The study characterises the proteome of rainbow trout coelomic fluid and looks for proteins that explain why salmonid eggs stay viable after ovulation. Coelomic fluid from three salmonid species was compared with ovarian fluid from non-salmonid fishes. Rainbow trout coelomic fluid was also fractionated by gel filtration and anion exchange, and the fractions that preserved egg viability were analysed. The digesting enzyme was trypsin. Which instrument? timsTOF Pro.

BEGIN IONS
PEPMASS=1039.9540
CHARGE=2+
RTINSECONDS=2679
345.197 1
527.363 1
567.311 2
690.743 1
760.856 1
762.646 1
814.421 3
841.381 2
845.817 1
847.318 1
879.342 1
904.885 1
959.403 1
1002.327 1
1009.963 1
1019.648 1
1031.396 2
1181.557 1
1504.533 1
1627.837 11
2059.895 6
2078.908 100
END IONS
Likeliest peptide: M[Oxidation]PVTDGDDPHSSAWATTFK
Assignment confidence: weak, 60%
Competing matches: none of these (weak, 40%)
Fragment ions: 567.311 (y5), 847.318 (b8), 2078.908 (parent)